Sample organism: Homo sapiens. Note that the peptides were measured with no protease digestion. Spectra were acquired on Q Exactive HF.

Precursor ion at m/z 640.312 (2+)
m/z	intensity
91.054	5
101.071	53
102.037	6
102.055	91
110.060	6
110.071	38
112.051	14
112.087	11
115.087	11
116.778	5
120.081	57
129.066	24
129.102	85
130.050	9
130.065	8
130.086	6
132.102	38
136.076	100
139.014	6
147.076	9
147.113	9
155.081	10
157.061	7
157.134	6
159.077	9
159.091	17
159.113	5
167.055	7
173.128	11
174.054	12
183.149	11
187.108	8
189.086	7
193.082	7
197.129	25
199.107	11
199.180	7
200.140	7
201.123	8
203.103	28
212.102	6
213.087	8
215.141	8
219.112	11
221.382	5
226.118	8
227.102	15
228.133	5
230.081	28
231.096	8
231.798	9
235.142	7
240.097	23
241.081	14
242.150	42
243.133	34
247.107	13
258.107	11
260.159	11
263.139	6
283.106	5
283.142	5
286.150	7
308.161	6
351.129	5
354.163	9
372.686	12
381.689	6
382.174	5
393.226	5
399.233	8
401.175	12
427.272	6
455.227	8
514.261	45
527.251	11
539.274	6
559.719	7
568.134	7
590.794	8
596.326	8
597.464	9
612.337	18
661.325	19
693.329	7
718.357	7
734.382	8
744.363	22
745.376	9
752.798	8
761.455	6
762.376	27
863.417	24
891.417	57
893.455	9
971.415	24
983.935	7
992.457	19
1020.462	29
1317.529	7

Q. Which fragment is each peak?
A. y1+ = 132.102 | y2+ = 260.159 | b2+ = 286.150 | b3+ = 399.233 | b4+ = 514.261 | b5+ = 661.325 | b6+ = 762.376 | b6++ = 381.689 | b7+ = 891.417 | b8+ = 1020.462 | y2-H2O+ = 242.150 | y2-NH3+ = 243.133 | b6-H2O+ = 744.363 | b6-H2O++ = 372.686 | a6+ = 734.382 | a7+ = 863.417 | imm Q = 101.071 | imm E = 102.055 | imm R-NH3 = 112.087 | imm F = 120.081

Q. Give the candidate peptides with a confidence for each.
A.
#1 RELDFTEEQI: 0.99

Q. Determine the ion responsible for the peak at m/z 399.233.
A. m/z 399.233 is b3+: the first 3 residues (REL), charge 1+.

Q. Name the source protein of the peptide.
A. Ankyrin-2 (ANK2, Q01484), residues 3589 to 3598.

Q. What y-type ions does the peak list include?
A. y1 and y2.